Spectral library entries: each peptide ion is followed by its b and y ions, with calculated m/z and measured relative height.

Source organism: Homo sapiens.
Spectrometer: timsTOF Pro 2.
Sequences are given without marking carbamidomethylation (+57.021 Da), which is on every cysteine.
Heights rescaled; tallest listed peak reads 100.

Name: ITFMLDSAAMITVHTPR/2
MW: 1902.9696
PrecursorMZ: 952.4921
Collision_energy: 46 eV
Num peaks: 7
272.172 58 y2+
373.219 80 y3+
493.248 100 b4+
510.278 49 y4+
609.347 69 y5+
710.394 34 y6+
823.478 46 y7+

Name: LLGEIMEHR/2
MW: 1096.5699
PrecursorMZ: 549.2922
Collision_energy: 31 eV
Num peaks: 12
227.175 13 b2+
284.197 16 b3+
312.178 16 y2+
413.239 4 b4+
441.220 4 y3+
526.324 4 b5+
572.261 24 y4+
685.345 34 y5+
786.407 3 b7+
814.388 19 y6+
871.409 100 y7+
984.493 18 y8+

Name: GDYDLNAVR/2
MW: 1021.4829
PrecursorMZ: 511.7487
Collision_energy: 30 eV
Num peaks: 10
274.187 23 y2+
336.119 31 b3+
345.224 37 y3+
451.146 48 b4+
459.267 88 y4+
564.230 17 b5+
572.352 100 y5+
687.378 97 y6+
749.310 5 b7+
850.442 48 y7+

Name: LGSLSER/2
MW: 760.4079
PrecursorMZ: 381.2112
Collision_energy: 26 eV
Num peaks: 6
258.145 19 b3+
304.162 26 y2+
391.194 44 y3+
504.278 38 y4+
591.310 28 y5+
648.331 100 y6+

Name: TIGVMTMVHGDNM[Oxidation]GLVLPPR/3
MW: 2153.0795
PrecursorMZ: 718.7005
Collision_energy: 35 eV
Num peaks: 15
215.139 86 b2+
369.224 49 y3+
371.229 75 b4+
482.309 68 y4+
581.377 41 y5+
661.338 78 y12++
751.482 63 y7+
787.362 85 b15++
826.916 100 y15++
892.436 75 y16++
893.438 20 b17++
941.970 80 y17++
970.481 63 y18++
970.485 36 b9+
990.491 19 b19++

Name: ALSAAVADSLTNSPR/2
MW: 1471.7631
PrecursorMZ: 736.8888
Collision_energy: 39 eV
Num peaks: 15
272.160 31 b3+
343.198 39 b4+
359.204 59 y3+
414.235 54 b5+
473.247 39 y4+
513.303 58 b6+
574.294 38 y5+
687.378 34 y6+
699.367 36 b8+
774.410 55 y7+
786.399 16 b9+
889.437 62 y8+
960.474 100 y9+
1059.543 43 y10+
1130.580 59 y11+

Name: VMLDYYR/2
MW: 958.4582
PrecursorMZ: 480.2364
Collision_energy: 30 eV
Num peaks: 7
231.116 49 b2+
338.182 23 y2+
459.227 11 b4+
501.246 48 y3+
616.273 50 y4+
729.357 100 y5+
860.397 33 y6+

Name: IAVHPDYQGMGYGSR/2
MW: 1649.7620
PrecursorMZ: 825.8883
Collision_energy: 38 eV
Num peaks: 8
421.256 100 b4+
633.336 41 b6+
727.319 23 y7+
855.378 24 y8+
924.457 29 b8+
1018.441 53 y9+
1133.468 10 y10+
1230.521 53 y11+

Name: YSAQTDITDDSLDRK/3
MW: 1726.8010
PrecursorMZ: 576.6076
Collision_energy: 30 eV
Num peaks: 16
251.103 72 b2+
303.214 64 y2+
367.196 56 y6++
475.233 100 y8++
531.325 56 y4+
618.357 19 y5+
639.812 16 y11++
666.273 31 b6+
703.842 61 y12++
733.384 34 y6+
739.360 64 y13++
779.357 75 b7+
782.876 33 y14++
848.411 39 y7+
949.458 19 y8+
1062.543 34 y9+

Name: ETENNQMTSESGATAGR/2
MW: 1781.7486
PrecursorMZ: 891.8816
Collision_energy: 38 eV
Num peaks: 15
303.178 46 y3+
360.140 39 b3+
404.225 100 y4+
475.262 50 y5+
532.284 44 y6+
588.226 87 b5+
619.316 22 y7+
716.285 76 b6+
748.358 20 y8+
835.390 26 y9+
847.325 24 b7+
936.438 39 y10+
948.373 52 b8+
1067.479 67 y11+
1309.580 19 y13+

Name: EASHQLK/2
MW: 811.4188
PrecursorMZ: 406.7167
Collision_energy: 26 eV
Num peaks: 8
260.197 66 y2+
388.255 100 y3+
425.178 55 b4+
525.314 59 y4+
553.237 69 b5+
612.346 88 y5+
666.321 36 b6+
683.383 30 y6+

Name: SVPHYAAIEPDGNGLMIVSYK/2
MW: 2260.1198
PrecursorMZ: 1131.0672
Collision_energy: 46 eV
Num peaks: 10
397.208 100 y3+
421.219 38 b4+
496.277 47 y4+
584.283 20 b5+
655.320 62 b6+
726.357 65 b7+
740.401 42 y6+
839.441 22 b8+
853.485 18 y7+
968.484 18 b9+

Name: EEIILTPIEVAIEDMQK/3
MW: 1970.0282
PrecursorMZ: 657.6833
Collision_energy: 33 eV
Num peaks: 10
275.171 74 y2+
485.261 49 b4+
521.239 91 y4+
636.829 21 y11++
650.281 43 y5+
699.392 96 b6+
763.365 41 y6+
834.403 21 y7+
921.500 51 y16++
933.471 100 y8+